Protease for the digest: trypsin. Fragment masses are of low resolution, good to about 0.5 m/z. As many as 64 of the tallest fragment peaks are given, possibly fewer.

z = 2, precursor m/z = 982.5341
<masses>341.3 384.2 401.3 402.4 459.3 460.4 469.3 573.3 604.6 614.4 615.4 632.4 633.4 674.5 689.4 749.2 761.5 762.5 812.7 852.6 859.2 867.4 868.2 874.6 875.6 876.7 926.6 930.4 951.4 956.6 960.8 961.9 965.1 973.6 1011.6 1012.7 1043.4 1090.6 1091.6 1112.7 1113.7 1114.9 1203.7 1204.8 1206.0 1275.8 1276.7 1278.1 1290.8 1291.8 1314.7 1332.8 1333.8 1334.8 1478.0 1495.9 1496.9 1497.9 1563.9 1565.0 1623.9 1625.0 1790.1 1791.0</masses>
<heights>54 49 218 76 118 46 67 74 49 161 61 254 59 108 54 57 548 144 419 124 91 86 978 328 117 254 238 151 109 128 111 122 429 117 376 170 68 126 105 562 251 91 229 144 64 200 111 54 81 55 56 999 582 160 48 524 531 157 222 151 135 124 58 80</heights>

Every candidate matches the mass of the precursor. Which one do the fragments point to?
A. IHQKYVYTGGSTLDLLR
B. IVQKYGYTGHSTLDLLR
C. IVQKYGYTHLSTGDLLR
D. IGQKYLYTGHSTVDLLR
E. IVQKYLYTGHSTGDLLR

Chosen: C (IVQKYGYTHLSTGDLLR).

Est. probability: 0.99
Ion assignments:
| m/z | ion |
|---|---|
| 1332.8 | y12 |
| 1333.8 | y12 13C |
| 1112.7 | y10 |
| 761.5 | y7 |
| 1496.9 | y13 13C |
| 1495.9 | y13 |
| 812.7 | y14(2+) |
| 1011.6 | y9 |
| 874.6 | y8 |
| 632.4 | b5 |
| 876.7 | y15(2+) |
| 1113.7 | y10 13C |
| 1203.7 | b10 |
| 1563.9 | b14 |
| 401.3 | y3 |
| 1275.8 | y11 |
| 1012.7 | y9 13C |
| 614.4 | b5-18 |
| 1565.0 | b14 13C |
| 762.5 | y7 13C |
| 1204.8 | b10 13C |
| 1623.9 | y14 |
| 1090.6 | b9 |
| 852.6 | b7 |
| 1625.0 | y14 13C |
| 875.6 | y8 13C |
| 973.6 | precursor-18(2+) |
| 1276.7 | y11 13C |
| 674.5 | y6 |
| 1091.6 | b9 13C |
| 1290.8 | b11 |
| 402.4 | y3 13C |
| 573.3 | y5 |
| 469.3 | b4 |
| 633.4 | b5 13C |
| 1790.1 | b16 |
| 1314.7 | y12-18 |
| 1291.8 | b11 13C |
| 689.4 | b6 |
| 341.3 | b3 |
| 604.6 | a5 |
| 384.2 | y3-17 |